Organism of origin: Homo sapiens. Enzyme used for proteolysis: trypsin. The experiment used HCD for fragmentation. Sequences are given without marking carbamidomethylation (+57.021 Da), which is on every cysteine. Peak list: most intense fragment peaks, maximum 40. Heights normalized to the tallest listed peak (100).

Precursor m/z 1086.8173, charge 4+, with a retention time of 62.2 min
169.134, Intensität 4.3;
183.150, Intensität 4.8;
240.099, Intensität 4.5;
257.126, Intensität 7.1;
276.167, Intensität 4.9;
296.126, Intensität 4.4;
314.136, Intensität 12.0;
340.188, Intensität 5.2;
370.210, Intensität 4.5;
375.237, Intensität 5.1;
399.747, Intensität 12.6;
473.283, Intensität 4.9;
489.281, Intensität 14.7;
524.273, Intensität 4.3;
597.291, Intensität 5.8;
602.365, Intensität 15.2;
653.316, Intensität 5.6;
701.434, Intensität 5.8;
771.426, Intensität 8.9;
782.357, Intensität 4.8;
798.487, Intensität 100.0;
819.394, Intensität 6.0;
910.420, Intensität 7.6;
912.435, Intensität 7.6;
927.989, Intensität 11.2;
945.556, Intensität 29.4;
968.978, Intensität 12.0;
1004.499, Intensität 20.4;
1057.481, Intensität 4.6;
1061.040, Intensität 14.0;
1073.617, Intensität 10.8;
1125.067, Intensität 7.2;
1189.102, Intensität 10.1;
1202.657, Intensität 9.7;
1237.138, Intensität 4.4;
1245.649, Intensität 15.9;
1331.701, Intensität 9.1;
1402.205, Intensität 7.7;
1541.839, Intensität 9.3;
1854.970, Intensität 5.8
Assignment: AEETSSKQREQSLYWLAIQQLPTDPIEEQFPVLNVTR (confident, 99%)
PTMs: none; Calculated monoisotopic mass: 4343.2074 Da; Intensity explained: 93%; Protein: Zinc finger MYND domain-containing protein 19 (ZMYND19, Q96E35); Precursor neutral mass: 4343.240 Da; Residues whose order the peaks leave open: A1-Y14, P22-D24, P25-I26, T36-R37
Labelled peaks: y7 at 798.487 | y8 at 945.556 | b17^2 at 1004.499 | b21^2 at 1245.649 | y5 at 602.365 | y4 at 489.281 | b18^2 at 1061.040 | y7^2 at 399.747 | int PTD at 314.136 | b16^2 at 968.978 | y16^2 at 927.989 | y9 at 1073.617 | b20^2 at 1189.102 | y10 at 1202.657 | y13 at 1541.839 | y11 at 1331.701 | y13^2 at 771.426 | b24^2 at 1402.205 | b15^2 at 912.435 | b19^2 at 1125.067 | int QQ at 257.126 | b14^2 at 819.394 | y6 at 701.434 | y16 at 1854.970 | int PIEEQ at 597.291 | int PTDPIE at 653.316 | int PIE at 340.188 | y3 at 375.237 | y2 at 276.167 | y8^2 at 473.283 | int IQQ at 370.210 | b21-NH3^2 at 1237.138 | int PTD-H2O at 296.126 | int PTDPI at 524.273